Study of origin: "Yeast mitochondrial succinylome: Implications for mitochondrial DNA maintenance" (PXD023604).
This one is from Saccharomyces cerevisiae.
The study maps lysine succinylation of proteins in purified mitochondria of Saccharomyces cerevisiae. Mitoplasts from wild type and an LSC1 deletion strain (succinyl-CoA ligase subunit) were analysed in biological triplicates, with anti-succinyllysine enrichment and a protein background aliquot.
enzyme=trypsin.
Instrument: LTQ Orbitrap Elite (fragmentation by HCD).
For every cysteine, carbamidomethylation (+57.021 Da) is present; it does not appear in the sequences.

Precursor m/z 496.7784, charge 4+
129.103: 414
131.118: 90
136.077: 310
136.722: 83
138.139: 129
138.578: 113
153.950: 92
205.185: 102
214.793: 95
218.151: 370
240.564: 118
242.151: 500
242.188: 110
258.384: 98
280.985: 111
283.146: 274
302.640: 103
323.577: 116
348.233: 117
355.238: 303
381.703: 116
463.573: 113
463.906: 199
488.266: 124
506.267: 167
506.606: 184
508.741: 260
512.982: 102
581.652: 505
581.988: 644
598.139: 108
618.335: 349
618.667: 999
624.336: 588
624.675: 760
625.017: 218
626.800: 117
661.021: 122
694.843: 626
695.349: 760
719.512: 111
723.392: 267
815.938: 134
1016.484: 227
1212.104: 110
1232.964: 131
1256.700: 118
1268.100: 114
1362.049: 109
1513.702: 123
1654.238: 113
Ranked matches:
1. LQLLKPFKPWDGK[+100.0160]DAK, high
Precursor error: +0.8 ppm | Cleavages seen: 7 of 15 | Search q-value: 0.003 | Protein's organism: Saccharomyces cerevisiae | Order not shown by the fragments: P6-K8, P9-D14, A15-K16
Peak assignments:
218.151  y2
1016.484  y8
508.741  y8^2
694.843  y11^2
463.573  y11^3
506.267  y12^3
581.652  y14^3
624.336  y15^3
242.151  b2
355.238  b3
129.103  y1-H2O
506.606  y12^3 13C
581.988  y14^3 13C
624.675  y15^3 13C
695.349  y11^2 13C